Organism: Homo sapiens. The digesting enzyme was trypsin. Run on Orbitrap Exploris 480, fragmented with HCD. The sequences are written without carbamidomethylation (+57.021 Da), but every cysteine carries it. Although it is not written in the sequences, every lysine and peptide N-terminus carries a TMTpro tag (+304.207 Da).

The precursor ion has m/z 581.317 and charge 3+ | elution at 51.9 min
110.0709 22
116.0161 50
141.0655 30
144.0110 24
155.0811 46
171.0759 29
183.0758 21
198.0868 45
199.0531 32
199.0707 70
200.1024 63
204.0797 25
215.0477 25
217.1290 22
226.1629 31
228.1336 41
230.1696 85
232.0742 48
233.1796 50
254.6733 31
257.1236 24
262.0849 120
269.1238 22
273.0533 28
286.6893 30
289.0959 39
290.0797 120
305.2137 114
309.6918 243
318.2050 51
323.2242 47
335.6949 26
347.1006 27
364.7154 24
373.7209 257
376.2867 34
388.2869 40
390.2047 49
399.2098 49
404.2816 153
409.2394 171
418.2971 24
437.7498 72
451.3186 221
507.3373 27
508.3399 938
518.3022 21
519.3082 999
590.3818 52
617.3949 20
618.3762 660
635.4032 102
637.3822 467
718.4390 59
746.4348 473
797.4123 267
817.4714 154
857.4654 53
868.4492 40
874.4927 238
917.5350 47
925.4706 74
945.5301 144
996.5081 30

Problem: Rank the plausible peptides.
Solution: VDVQAGACEGK (almost certain, 99%)

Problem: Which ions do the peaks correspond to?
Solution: 200.1024 (internal QA), 204.0797 (internal AC-CO), 226.1629 (y1^2+), 228.1336 (internal VQ), 232.0742 (internal AC), 254.6733 (y2^2+), 257.1236 (internal QAG), 262.0849 (internal CE-CO), 289.0959 (internal GAC), 290.0797 (internal CE), 305.2137 (intact tag), 347.1006 (internal CEG), 376.2867 (a1), 390.2047 (y4-H2O^2+), 399.2098 (y4^2+), 404.2816 (b1), 451.3186 (y1), 508.3399 (y2), 519.3082 (b2), 590.3818 (a3), 618.3762 (b3), 637.3822 (y3), 718.4390 (a4), 746.4348 (b4), 797.4123 (y4), 817.4714 (b5), 857.4654 (b6-NH3), 868.4492 (y5), 874.4927 (b6), 917.5350 (a7), 925.4706 (y6), 945.5301 (b7), 996.5081 (y7)

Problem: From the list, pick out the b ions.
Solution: b1, b2, b3, b4, b5, b6 and b7.

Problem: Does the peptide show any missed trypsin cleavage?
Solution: No site was missed.

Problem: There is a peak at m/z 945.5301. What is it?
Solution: m/z 945.5301 is assigned as b7, that is, the first 7 residues (VDVQAGA), charge 1+.